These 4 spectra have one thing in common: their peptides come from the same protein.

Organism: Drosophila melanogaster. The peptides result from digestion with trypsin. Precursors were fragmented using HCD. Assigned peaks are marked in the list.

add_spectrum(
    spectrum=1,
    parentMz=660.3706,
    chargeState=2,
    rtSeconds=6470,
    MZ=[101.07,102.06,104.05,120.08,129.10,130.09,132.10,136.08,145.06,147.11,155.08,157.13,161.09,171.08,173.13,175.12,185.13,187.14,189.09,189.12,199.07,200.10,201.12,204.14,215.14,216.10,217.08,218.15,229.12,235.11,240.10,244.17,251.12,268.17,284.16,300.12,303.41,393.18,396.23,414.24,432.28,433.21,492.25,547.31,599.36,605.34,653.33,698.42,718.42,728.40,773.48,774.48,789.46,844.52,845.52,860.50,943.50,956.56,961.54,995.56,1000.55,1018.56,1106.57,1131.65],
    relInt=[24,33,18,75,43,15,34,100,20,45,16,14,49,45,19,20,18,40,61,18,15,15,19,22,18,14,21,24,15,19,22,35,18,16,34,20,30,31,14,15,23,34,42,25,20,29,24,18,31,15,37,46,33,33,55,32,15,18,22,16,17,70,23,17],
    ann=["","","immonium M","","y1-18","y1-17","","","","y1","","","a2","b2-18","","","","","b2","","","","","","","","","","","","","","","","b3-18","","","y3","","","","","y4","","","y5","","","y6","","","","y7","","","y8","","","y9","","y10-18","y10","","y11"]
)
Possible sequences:
* TSLGTAAIIVMDK | 99%

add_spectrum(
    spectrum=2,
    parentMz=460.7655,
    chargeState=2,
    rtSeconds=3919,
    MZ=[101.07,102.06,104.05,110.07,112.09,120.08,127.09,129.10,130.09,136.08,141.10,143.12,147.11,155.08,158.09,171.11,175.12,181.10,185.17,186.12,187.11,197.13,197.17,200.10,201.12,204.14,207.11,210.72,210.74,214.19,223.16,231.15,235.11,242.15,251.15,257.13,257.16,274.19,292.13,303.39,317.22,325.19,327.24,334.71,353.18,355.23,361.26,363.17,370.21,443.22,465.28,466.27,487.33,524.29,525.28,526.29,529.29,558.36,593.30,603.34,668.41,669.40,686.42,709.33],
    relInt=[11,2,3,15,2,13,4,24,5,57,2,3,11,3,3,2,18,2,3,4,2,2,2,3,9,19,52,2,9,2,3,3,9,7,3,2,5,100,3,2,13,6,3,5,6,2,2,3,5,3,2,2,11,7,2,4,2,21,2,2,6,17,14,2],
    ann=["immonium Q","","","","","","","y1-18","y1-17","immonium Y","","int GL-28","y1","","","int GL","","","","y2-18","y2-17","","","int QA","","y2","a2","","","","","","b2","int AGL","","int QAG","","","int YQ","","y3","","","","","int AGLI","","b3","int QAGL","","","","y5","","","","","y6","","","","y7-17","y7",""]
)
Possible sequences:
* AYQAGLIGK | 99%

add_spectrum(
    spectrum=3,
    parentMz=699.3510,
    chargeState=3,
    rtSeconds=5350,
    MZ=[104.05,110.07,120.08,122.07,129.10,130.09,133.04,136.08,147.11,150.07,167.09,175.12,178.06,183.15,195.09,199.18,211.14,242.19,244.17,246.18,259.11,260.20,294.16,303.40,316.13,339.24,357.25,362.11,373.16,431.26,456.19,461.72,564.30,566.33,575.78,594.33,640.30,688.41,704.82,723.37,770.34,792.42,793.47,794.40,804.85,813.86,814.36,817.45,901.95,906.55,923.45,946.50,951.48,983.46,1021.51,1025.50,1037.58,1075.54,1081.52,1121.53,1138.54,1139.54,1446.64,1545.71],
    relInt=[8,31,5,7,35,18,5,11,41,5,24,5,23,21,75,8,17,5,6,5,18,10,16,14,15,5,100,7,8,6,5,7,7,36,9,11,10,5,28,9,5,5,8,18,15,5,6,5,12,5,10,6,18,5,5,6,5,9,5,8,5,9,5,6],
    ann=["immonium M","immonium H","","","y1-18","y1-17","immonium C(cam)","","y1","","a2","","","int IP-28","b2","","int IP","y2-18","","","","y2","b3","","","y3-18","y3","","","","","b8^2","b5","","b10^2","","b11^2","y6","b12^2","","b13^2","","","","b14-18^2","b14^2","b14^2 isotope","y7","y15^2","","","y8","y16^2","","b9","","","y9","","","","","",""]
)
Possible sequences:
* GHVNRPC(+57.02)TVEEEMSIPLK | 99%

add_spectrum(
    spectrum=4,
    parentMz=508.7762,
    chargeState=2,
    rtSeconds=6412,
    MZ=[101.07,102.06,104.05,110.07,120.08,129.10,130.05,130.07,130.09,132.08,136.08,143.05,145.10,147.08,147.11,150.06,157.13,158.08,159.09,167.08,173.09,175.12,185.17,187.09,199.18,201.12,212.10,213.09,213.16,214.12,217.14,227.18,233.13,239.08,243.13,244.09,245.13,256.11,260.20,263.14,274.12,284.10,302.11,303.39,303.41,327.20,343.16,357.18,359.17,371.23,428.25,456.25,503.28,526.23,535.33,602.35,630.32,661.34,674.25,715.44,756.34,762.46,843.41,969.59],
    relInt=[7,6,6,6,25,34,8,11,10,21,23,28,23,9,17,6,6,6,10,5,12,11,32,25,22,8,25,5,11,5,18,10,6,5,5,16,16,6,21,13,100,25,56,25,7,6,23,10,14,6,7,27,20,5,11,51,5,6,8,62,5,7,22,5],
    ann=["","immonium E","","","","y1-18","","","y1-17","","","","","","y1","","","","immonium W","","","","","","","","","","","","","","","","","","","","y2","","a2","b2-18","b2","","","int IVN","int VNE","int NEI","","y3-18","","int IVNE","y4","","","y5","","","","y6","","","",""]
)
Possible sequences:
* DWIVNEIK | 99%

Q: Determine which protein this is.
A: NADH dehydrogenase [ubiquinone] flavoprotein 1, mitochondrial (ND-51, Q9VMI3).

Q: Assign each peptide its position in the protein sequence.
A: DWIVNEIK (89-96), AYQAGLIGK (191-199), GHVNRPCTVEEEMSIPLK (295-312), TSLGTAAIIVMDK (362-374).

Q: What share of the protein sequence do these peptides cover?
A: Coverage 10% (48/474 residues).